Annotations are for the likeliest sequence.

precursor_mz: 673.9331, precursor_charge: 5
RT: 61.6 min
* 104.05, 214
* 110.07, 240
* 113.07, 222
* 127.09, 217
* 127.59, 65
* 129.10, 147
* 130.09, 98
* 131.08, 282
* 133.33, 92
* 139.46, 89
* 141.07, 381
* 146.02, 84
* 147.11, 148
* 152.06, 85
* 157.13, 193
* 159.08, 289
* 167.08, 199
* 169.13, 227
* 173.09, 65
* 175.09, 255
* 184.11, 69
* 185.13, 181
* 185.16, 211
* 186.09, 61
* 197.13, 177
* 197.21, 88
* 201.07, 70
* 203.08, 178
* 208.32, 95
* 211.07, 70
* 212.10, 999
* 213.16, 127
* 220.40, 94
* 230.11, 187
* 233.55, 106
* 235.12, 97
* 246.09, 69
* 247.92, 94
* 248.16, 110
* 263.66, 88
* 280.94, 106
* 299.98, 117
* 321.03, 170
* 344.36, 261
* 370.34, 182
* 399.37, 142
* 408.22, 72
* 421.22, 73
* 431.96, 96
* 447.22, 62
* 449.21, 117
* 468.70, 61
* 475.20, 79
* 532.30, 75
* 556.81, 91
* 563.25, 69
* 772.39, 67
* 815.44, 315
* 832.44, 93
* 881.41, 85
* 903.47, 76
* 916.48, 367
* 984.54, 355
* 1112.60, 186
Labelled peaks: {"y1": 147.11, "y2": 248.16, "y5": 532.30, "y7": 815.44, "y7++": 408.22, "y8": 916.48, "y10": 1112.60, "y10++": 556.81, "b2": 159.08, "b3": 230.11, "b5": 475.20, "y1-H2O": 129.10, "y1-NH3": 130.09, "b2-H2O": 141.07, "b3-H2O": 212.10, "a2": 131.08, "int(PV-CO)": 169.13, "int(TA)": 173.09, "int(AM-CO)": 175.09, "int(PV)": 197.13, "int(AM)": 203.08, "int(HP)": 235.12, "int(MN)": 246.09, "int(PVDH)": 449.21, "Imm-M": 104.05, "Imm-H": 110.07}
Best candidate: GTAMNPVDHPHGGGEGRNFGKHPVTPWGVQTK
Confidence: 0.90
Other possibilities: -
Modified residues: none
Explained intensity: 54%
Bond coverage: 9 of 31
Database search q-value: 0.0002
Residues the ladder does not order: G1-T2, M4-N5, P6-H22, P23-V24, P26-W27, G28-Q30

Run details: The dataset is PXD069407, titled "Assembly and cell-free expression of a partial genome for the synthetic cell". The sample: material: cell-free expression reaction (PURE system); time: 16 h at 37 °C; extract: tryptic digest. Protein digestion was performed with trypsin. Spectra from Q Exactive.